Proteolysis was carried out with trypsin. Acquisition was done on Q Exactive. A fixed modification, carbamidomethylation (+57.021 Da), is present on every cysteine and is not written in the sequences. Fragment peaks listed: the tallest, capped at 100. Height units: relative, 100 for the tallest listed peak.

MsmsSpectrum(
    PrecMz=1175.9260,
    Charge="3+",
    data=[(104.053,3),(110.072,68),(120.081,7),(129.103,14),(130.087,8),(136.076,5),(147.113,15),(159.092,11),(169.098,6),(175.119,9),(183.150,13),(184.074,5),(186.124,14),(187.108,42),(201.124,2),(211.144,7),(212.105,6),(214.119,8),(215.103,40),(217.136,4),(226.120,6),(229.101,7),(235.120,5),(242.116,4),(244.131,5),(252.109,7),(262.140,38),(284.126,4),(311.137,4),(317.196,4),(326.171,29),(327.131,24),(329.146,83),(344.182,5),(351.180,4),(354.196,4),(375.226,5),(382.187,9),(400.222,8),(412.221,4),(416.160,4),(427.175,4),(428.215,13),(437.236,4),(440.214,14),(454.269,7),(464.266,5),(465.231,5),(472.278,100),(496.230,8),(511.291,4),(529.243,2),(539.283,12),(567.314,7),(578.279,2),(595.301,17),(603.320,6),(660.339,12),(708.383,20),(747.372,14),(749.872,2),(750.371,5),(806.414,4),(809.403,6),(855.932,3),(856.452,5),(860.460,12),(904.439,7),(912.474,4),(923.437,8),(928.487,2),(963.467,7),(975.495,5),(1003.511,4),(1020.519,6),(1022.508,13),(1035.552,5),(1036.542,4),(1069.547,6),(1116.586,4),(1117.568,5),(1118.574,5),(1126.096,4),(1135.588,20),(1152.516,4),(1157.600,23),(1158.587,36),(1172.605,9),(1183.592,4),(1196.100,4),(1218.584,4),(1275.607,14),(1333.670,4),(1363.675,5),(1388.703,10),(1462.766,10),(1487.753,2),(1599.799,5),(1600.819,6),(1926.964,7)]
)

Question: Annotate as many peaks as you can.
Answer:
mz,ion
147.113,y1
262.140,y2
375.226,y3
472.278,y4
603.320,y5
660.339,y6
747.372,y7
860.460,y8
975.495,y9
1218.584,y11
1275.607,y12
1388.703,y13
1487.753,y14
1600.819,y15
1926.964,y18
1196.100,y22^2
215.103,b2
329.146,b3
428.215,b4
809.403,b7
923.437,b8
1022.508,b9
1135.588,b10
1363.675,b12
1462.766,b13
1599.799,b14
963.467,b17^2
1069.547,b19^2
1126.096,b20^2
1333.670,b24^2
129.103,y1-H2O
130.087,y1-NH3
244.131,y2-H2O
454.269,y4-H2O
311.137,b3-H2O
1117.568,b10-H2O
1118.574,b10-NH3
187.108,a2
400.222,a4
183.150,int(LP-CO)
186.124,int(VN-CO)
201.124,int(IS)
211.144,int(LP)
212.105,int(PN)
214.119,int(VN)
229.101,int(PM)
235.120,int(HP)
252.109,int(HN)
326.171,int(PLD)
327.131,int(PND)
351.180,int(HNV)
382.187,int(PFH)
416.160,int(GGWD)
440.214,int(PNDL)
464.266,int(HNVL)
465.231,int(PMVH)
496.230,int(PFHN)
539.283,int(PNDLV)
595.301,int(PFHNV)
708.383,int(PFHNVL)
104.053,M immonium
110.072,H immonium
120.081,F immonium
159.092,W immonium

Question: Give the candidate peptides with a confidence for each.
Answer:
  DVNVPFHNVLPMVHPNDLVIGGWDISGMPLDK	99%

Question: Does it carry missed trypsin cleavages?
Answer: It has none.

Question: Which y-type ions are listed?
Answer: y1, y2, y3, y4, y5, y6, y7, y8, y9, y11, y12, y13, y14, y15, y18 and y22.

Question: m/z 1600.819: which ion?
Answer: Identity of m/z 1600.819: y15 - the last 15 residues (LVIGGWDISGMPLDK), charge 1+.

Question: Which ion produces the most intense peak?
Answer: m/z 472.278 is assigned as y4, that is, the last 4 residues (PLDK), charge 1+.